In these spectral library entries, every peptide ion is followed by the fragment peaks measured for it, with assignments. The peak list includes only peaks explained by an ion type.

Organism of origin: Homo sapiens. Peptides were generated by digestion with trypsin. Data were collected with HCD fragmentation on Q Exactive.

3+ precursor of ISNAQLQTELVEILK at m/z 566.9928
1) 101.07 : 4263 (immonium Q)
2) 102.06 : 2883 (immonium E)
3) 129.10 : 1923 (y(1)-H2O)
4) 130.09 : 1277 (y(1)-NH3)
5) 147.11 : 3727 (y(1))
6) 158.09 : 574 (internal NA-CO)
7) 173.13 : 2484 (a(2))
8) 185.16 : 455 (internal LV-CO)
9) 186.09 : 1691 (internal NA)
10) 200.10 : 1931 (internal AQ)
11) 201.12 : 2097 (b(2))
12) 202.08 : 3046 (internal SN)
13) 203.10 : 1344 (internal TE-CO)
14) 213.09 : 631 (internal TE-H2O)
15) 213.16 : 564 (internal LV)
16) 214.15 : 491 (internal QL-CO)
17) 229.12 : 1741 (internal VE)
18) 231.10 : 1699 (internal TE)
19) 242.15 : 2809 (internal QL)
20) 260.20 : 3355 (y(2))
21) 273.12 : 2140 (internal SNA)
22) 313.19 : 413 (internal AQL)
23) 314.14 : 2181 (internal NAQ)
24) 315.17 : 1575 (b(3))
25) 325.19 : 646 (internal LQT-H2O)
26) 342.20 : 3604 (internal ELV)
27) 343.20 : 438 (internal LQT)
28) 344.18 : 719 (internal TEL)
29) 358.21 : 563 (a(4))
30) 373.28 : 2158 (y(3))
31) 386.20 : 2988 (b(4))
32) 401.18 : 3262 (internal SNAQ)
33) 443.25 : 408 (internal TELV)
34) 455.28 : 1358 (internal LVEI)
35) 471.25 : 663 (internal ELVE)
36) 484.31 : 1380 (y(4)-H2O)
37) 486.27 : 527 (a(5))
38) 496.25 : 1368 (b(5)-H2O)
39) 497.23 : 2867 (b(5)-NH3)
40) 502.32 : 4893 (y(4))
41) 514.26 : 7245 (b(5))
42) 527.81 : 458 (y(9)-H2O++)
43) 601.39 : 5984 (y(5))
44) 610.32 : 1191 (b(6)-NH3)
45) 627.35 : 2060 (b(6))
46) 648.38 : 352 (y(11)-H2O++)
47) 714.47 : 7669 (y(6))
48) 755.40 : 401 (b(7))
49) 843.52 : 4600 (y(7))
50) 944.56 : 10000 (y(8))
51) 1054.61 : 2154 (y(9)-H2O)
52) 1055.61 : 2220 (y(9)-NH3)
53) 1072.63 : 1593 (y(9))
54) 1167.70 : 2885 (y(10)-H2O)
Confidence in the match: firm